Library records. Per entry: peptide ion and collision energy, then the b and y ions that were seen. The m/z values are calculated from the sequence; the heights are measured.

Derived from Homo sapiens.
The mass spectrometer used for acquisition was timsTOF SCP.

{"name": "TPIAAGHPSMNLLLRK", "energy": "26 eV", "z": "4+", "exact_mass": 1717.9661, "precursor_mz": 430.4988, "msms": [[321.74, 77.6, "y5++"], [383.23, 93.6, "b4"], [416.30, 61.6, "y3"], [511.29, 48.0, "b6"], [529.38, 100.0, "y4"], [536.32, 63.2, "y9++"], [604.85, 95.2, "y10++"], [642.47, 73.6, "y5"], [668.88, 88.8, "y12++"], [745.40, 38.4, "b8"], [756.51, 37.6, "y6"], [832.43, 16.0, "b9"], [1071.63, 34.4, "y9"], [1077.51, 52.0, "b11"]]}

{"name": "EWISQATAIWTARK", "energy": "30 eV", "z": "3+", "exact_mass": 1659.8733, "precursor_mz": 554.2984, "msms": [[316.13, 42.0, "b2"], [374.25, 43.7, "y3"], [387.73, 48.2, "y6++"], [429.21, 38.4, "b3"], [473.78, 33.5, "y8++"], [475.30, 55.9, "y4"], [509.30, 37.5, "y9++"], [516.25, 38.4, "b4"], [573.32, 40.4, "y10++"], [616.84, 78.8, "y11++"], [661.38, 80.4, "y5"], [673.38, 100.0, "y12++"], [715.34, 25.3, "b6"], [774.46, 43.3, "y6"], [845.50, 28.2, "y7"], [887.43, 40.0, "b8"], [946.55, 17.1, "y8"], [1017.58, 25.7, "y9"], [1232.67, 26.9, "y11"]]}

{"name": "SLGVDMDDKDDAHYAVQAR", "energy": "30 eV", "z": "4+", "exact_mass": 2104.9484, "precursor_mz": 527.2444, "msms": [[258.14, 19.2, "b3"], [374.21, 45.3, "y3"], [422.72, 61.8, "y7++"], [458.24, 29.4, "y8++"], [473.28, 41.5, "y4"], [515.76, 27.6, "y9++"], [544.32, 100.0, "y5"], [573.27, 32.7, "y10++"], [603.28, 19.5, "b6"], [637.32, 15.4, "y11++"], [694.83, 2.8, "y12++"], [707.38, 57.2, "y6"], [752.34, 22.0, "y13++"], [817.86, 16.2, "y14++"], [844.44, 23.8, "y7"], [866.88, 21.3, "b16++"], [875.38, 26.6, "y15++"], [915.48, 16.2, "y8"], [1030.51, 14.9, "y9"], [1145.53, 17.2, "y10"], [1273.63, 7.3, "y11"]]}

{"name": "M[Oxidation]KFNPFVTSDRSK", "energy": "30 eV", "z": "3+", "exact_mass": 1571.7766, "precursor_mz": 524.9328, "msms": [[269.13, 36.9, "b4++"], [276.14, 25.9, "b2"], [317.65, 39.2, "b5++"], [347.18, 30.2, "y6++"], [390.25, 29.4, "y3"], [423.21, 25.7, "b3"], [505.27, 15.8, "y4"], [518.77, 49.3, "y9++"], [534.76, 36.0, "b9++"], [537.25, 84.7, "b4"], [575.80, 26.5, "y10++"], [592.30, 42.7, "y5"], [634.30, 21.9, "b5"], [649.33, 18.2, "y11++"], [670.33, 6.3, "b11++"], [693.35, 100.0, "y6"], [713.84, 13.5, "b12++"], [781.37, 26.5, "b6"], [792.42, 33.1, "y7"], [880.44, 26.5, "b7"], [939.49, 19.6, "y8"], [1036.54, 12.7, "y9"]]}

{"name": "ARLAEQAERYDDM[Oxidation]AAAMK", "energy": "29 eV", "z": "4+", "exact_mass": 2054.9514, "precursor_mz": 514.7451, "msms": [[278.15, 90.6, "y2"], [341.23, 35.6, "b3"], [349.19, 43.6, "y3"], [412.27, 80.5, "b4"], [420.23, 58.4, "y4"], [491.26, 61.8, "y5"], [513.28, 73.8, "b9++"], [541.31, 69.1, "b5"], [669.37, 26.2, "b6"], [709.84, 57.0, "b12++"], [753.33, 45.0, "y7"], [783.35, 100.0, "b13++"]]}

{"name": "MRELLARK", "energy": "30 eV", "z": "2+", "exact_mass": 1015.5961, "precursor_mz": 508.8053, "msms": [[303.21, 33.1, "y2"], [374.25, 62.2, "y3"], [417.19, 50.7, "b3"], [487.34, 88.5, "y4"], [530.28, 87.8, "b4"], [600.42, 63.5, "y5"], [643.36, 47.3, "b5"], [714.40, 93.9, "b6"], [729.46, 100.0, "y6"]]}

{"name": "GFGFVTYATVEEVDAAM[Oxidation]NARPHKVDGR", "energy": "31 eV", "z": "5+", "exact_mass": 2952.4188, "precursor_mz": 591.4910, "msms": [[232.14, 30.7, "y2"], [262.12, 24.0, "b3"], [409.19, 14.0, "b4"], [446.24, 18.7, "y4"], [508.26, 45.3, "b5"], [574.33, 28.7, "y5"], [575.32, 68.7, "y10++"], [609.30, 29.7, "b6"], [648.83, 57.7, "y11++"], [684.35, 54.7, "y12++"], [719.87, 35.7, "y13++"], [772.37, 23.0, "b7"], [777.38, 100.0, "y14++"], [826.92, 18.0, "y15++"], [891.44, 24.7, "y16++"], [955.96, 29.3, "y17++"]]}

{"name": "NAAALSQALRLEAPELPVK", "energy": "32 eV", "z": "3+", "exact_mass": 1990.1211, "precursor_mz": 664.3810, "msms": [[257.12, 43.8, "b3"], [328.16, 54.5, "b4"], [341.71, 44.9, "y6++"], [343.23, 25.9, "y3"], [528.28, 51.1, "b6"], [555.32, 74.7, "b11++"], [576.34, 57.9, "y10++"], [682.41, 29.2, "y6"], [727.37, 40.5, "b8"], [775.95, 100.0, "y14++"], [832.49, 71.9, "y15++"], [868.01, 61.2, "y16++"], [903.53, 50.6, "y17++"], [995.58, 34.3, "y9"]]}

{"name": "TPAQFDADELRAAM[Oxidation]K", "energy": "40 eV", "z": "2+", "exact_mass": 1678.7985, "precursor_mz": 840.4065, "msms": [[294.15, 33.1, "y2"], [365.19, 61.6, "y3"], [398.20, 24.9, "b4"], [545.27, 100.0, "b5"], [592.32, 36.3, "y5"], [660.30, 37.5, "b6"], [705.41, 28.2, "y6"], [731.34, 19.2, "b7"], [834.45, 23.7, "y7"], [846.36, 14.3, "b8"], [949.48, 26.5, "y8"], [1020.51, 38.8, "y9"], [1135.54, 15.1, "y10"], [1282.61, 24.1, "y11"]]}

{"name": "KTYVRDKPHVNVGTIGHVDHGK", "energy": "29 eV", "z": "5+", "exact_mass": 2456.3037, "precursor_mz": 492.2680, "msms": [[204.13, 58.3, "y2"], [341.19, 100.0, "y3"], [346.68, 55.8, "y6++"], [375.19, 48.1, "y7++"], [382.21, 16.1, "b6++"], [393.21, 25.6, "b3"], [431.73, 25.6, "y8++"], [456.22, 15.8, "y4"], [482.25, 50.9, "y9++"], [494.78, 29.5, "b8++"], [510.76, 77.5, "y10++"], [555.29, 47.0, "y5"], [560.30, 41.7, "y11++"], [563.31, 32.3, "b9++"], [612.85, 30.9, "b10++"], [617.32, 43.5, "y12++"], [669.87, 25.3, "b11++"], [692.35, 26.3, "y6"], [719.40, 35.1, "b12++"], [735.38, 27.4, "y14++"], [747.91, 23.9, "b13++"], [749.37, 29.1, "y7"], [763.41, 61.4, "b6"], [783.91, 40.4, "y15++"], [798.44, 27.7, "b14++"], [862.45, 27.4, "y8"], [883.49, 28.8, "b16++"], [891.50, 33.3, "b7"], [963.50, 17.5, "y9"], [1020.52, 26.0, "y10"]]}